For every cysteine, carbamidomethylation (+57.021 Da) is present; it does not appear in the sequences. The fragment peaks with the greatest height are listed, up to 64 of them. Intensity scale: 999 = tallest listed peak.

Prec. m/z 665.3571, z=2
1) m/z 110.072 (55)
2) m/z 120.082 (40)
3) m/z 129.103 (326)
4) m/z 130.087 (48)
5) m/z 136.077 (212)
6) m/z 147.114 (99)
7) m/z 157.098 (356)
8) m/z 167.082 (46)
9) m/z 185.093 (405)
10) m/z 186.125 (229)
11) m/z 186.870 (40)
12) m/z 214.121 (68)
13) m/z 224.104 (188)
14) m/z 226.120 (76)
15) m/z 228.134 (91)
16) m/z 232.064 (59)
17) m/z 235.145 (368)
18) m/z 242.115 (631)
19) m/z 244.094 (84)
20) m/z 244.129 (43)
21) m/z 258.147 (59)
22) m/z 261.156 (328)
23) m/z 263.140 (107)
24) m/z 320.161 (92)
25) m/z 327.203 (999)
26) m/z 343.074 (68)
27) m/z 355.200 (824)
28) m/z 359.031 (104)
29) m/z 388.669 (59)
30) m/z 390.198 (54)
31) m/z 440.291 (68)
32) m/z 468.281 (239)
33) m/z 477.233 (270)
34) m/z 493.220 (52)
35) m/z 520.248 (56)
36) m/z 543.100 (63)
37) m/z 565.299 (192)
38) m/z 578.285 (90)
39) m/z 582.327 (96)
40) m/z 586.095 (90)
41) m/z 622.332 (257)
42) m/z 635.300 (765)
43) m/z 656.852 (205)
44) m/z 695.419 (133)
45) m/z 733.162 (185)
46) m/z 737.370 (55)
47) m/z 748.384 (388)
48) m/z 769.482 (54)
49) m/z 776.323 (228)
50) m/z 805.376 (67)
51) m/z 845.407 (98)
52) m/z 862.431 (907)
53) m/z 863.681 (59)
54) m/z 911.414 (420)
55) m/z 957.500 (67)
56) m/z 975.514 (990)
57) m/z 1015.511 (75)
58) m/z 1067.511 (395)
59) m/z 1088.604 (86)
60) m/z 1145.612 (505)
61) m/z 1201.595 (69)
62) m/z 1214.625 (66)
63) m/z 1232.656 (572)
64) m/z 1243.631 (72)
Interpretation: PSGIINLGTSENK, probability 99%
Mods: none; From protein: 1-aminocyclopropane-1-carboxylate synthase-like protein 1 (ACCS, Q96QU6); Protein positions: 95-107; Protein's organism: Homo sapiens; Precursor neutral mass: 1328.700 Da
Ions assigned: 327.203 (a4) | 975.514 (y9) | 862.431 (y8) | 355.200 (b4) | 635.300 (y6) | 242.115 (b3) | 1232.656 (y12) | 1145.612 (y11) | 185.093 (b2) | 748.384 (y7) | 157.098 (a2) | 261.156 (y2) | 129.103 (y1-18) | 477.233 (y4) | 468.281 (b5) | 656.852 (prec-17^2) | 565.299 (b6-17) | 224.104 (b3-18) | 695.419 (b7) | 147.114 (y1) | 845.407 (y8-17) | 582.327 (b6) | 228.134 (IN internal) | 578.285 (y5) | 1088.604 (y10) | 244.094 (EN internal) | 440.291 (a5) | 214.121 (a3) | 957.500 (y9-18) | 258.147 (SGI internal) | 390.198 (y3) | 130.087 (y1-17) | 167.082 (b2-18) | 244.129 (y2-17)

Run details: The sample derives from Homo sapiens. The method of fragmentation was HCD.